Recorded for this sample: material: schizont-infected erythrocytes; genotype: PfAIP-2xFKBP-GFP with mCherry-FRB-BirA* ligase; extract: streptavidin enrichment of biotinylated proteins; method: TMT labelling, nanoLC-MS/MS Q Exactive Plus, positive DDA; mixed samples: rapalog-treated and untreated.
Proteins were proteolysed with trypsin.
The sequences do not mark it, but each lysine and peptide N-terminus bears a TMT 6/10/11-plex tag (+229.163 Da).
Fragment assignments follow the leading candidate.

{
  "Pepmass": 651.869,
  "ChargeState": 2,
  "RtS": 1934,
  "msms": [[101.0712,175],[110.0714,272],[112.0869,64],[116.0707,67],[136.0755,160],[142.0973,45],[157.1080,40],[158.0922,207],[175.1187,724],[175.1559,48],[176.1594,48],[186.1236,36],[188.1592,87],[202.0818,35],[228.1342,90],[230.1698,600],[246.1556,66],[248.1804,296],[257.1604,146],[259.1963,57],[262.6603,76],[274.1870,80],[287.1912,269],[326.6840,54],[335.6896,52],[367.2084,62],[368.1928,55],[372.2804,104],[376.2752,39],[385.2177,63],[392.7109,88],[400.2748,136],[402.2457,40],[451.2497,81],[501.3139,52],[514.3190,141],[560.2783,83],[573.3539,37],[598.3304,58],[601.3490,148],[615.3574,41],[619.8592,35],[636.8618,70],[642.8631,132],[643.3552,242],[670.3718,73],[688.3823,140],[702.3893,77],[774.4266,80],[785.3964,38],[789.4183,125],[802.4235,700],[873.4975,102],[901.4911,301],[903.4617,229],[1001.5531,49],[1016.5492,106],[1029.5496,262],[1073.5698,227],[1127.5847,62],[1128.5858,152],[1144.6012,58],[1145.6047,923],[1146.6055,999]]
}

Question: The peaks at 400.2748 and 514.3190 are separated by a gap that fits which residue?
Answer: Difference 114.0442, in line with asparagine (N) (residue mass 114.0429).

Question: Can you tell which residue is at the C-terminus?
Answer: R = arginine.

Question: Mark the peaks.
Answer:
- 175.1187: y1 +R
- 274.1870: y2 +V
- 402.2457: y3 +Q
- 501.3139: y4 +V
- 615.3574: y5 +N
- 702.3893: y6 +S
- 789.4183: y7 +S
- 903.4617: y8 +N
- 1016.5492: y9 +L
- 287.1912: b1 +G
- 400.2748: b2 +L
- 514.3190: b3 +N
- 601.3490: b4 +S
- 688.3823: b5 +S
- 802.4235: b6 +N
- 901.4911: b7 +V
- 1029.5496: b8 +Q
- 157.1080: y1-H2O
- 158.0922: y1-NH3
- 257.1604: y2-NH3
- 385.2177: y3-NH3
- 598.3304: y5-NH3
- 670.3718: b5-H2O
- 785.3964: b6-NH3
- 259.1963: a1
- 372.2804: a2
- 573.3539: a4
- 774.4266: a6
- 873.4975: a7
- 1001.5531: a8
- 642.8631: precursor-H2O²⁺
- 643.3552: precursor-NH3²⁺
- 202.0818: int NS
- 228.1342: int LN
- 101.0712: imm. Q
- 112.0869: imm. R-NH3
- 230.1698: intact tag

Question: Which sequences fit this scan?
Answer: GLNSSNVQVR
Probability: 99%

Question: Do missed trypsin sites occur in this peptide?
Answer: None were missed.

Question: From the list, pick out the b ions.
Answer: b1, b2, b3, b4, b5, b6, b7 and b8.